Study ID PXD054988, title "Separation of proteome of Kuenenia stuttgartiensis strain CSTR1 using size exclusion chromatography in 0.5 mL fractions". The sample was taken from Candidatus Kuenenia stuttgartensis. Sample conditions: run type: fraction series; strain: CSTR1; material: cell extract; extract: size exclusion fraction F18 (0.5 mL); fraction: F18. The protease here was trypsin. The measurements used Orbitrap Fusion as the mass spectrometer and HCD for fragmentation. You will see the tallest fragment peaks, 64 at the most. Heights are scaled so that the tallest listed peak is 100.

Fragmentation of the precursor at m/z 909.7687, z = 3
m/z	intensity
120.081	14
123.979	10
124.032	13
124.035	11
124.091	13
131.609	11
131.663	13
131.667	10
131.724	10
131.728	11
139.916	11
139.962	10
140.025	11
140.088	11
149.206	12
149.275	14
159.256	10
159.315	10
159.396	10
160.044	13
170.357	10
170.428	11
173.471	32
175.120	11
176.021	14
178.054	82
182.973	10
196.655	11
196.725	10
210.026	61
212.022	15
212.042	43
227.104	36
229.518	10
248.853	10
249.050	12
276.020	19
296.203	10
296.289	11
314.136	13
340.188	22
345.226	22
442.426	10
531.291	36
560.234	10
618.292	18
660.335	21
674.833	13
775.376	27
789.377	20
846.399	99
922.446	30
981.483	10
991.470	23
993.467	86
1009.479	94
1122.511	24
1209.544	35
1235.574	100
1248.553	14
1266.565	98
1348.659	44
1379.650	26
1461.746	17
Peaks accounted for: immonium F = 120.081; y1 = 175.120; int(PE) = 227.104; int(SPE) = 314.136; int(PEI) = 340.188; y3 = 345.226; y5 = 531.291; b10++ = 618.292; y6 = 660.335; b11++ = 674.833; b6 = 775.376; y7 = 789.377; y8 = 846.399; b7 = 922.446; a8 = 981.483; b8-H2O = 991.470; y9 = 993.467; b8 = 1009.479; y10 = 1122.511; y11 = 1209.544; b10 = 1235.574; y12-H2O = 1248.553; y12 = 1266.565; b11 = 1348.659; y13 = 1379.650; b12 = 1461.746
Interpretation: RFVNEEFSPEILGSEFGEEGEGLR
Estimated confidence: 99%
PTMs: none | Calculated mass: 2726.2824 Da | Explained intensity: 61% | Bonds covered: 15 of 23 | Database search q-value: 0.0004 | Protein: DsrE/DsrF-like family protein (KsCSTR_29720, Q1Q5P6) | Order not fixed by the main ion series: R1-E6, P9-E10, G20-E21, G22-L23